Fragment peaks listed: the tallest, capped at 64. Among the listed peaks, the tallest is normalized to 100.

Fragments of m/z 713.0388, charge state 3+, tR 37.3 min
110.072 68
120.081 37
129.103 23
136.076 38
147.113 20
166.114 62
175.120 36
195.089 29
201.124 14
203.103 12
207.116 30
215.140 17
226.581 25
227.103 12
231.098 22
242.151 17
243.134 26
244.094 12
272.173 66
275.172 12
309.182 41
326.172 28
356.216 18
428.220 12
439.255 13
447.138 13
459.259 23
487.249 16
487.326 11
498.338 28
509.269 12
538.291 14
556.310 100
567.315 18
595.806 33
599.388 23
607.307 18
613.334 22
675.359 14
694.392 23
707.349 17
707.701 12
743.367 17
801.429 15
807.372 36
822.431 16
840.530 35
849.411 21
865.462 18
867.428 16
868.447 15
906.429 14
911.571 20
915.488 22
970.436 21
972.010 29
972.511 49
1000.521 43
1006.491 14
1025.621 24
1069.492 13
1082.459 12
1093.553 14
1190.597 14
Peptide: HGNVQLAC[+57.0215]ESLAQVALDRR
Reliability: highly likely, 90%
Monoisotopic mass: 2136.0858 Da; Precursor mass error: +4.1 ppm; Matched intensity: 30%; Bonds covered: 6 of 18; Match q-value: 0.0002; Neutral mass: 2136.095 Da; Order not fixed by the main ion series: N3-V4, L6-D17
Fragment annotation: 110.072: imm. H, 166.114: y2++, 175.120: y1, 195.089: b2, 356.216: y6-H2O++, 556.310: y10-NH3++, 801.429: y14++, 865.462: y15++, 972.010: y17++, 972.511: y17++ 13C, 1000.521: y18++

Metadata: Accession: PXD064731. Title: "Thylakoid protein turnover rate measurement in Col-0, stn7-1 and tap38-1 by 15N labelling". Sample source (organism): Arabidopsis thaliana. Sample conditions: strain: Col-0; genotype: wild type; treatment: 15N metabolic labelling. The protein sample was treated with trypsin for digestion. The mass spectrometer used was Orbitrap Exploris 240, with HCD as the fragmentation method.